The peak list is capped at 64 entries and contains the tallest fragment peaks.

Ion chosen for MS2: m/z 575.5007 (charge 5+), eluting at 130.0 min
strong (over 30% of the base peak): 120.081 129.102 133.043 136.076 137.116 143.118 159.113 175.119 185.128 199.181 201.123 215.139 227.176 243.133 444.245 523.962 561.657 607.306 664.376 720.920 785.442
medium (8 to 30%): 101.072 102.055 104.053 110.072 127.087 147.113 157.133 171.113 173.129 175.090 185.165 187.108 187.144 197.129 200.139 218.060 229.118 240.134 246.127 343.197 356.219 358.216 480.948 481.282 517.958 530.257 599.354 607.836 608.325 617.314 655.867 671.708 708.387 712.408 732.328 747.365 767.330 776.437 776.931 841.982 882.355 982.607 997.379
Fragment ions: y1 +R = 175.12, y10++ = 607.84, y11++ +L = 664.38, y12++ +I = 720.92, y12+++ = 480.95, y13++ +E = 785.44, y13+++ = 523.96, y14++ +I = 841.98, y14+++ = 561.66, y15+++ +L = 599.35, y17+++ +GC[Carbamidomethyl] = 671.71, b7 = 617.31, b8 +D = 732.33, y11-NH3++ = 655.87, y12-NH3++ = 712.41, y13-H2O++ = 776.44, y13-NH3++ = 776.93, a2 = 175.09, int. LIE = 356.22, E immonium = 102.06, M immonium = 104.05, C(cam) immonium = 133.04, y12+++ M+1 = 481.28
Best hit: AMKGAGTDEGC[Carbamidomethyl]LIEILASRTPEEIRR
Match probability: 90%
Modified residues: carbamidomethylation on C11 | Chemical formula: C119H205N37O41S2 | Calculated monoisotopic mass: 2872.4535 Da | Share of listed intensity explained: 31% | Backbone bonds with an ion: 10 of 25 | Order not fixed by the main ion series: A1-T7, G10-C11, A17-R25

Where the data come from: organism=Homo sapiens. Conditions of this sample: material: breast tumour tissue (FFPE) spiked with super-SILAC mix. Peptides were produced with trypsin as the protease. Ions fragmented via HCD.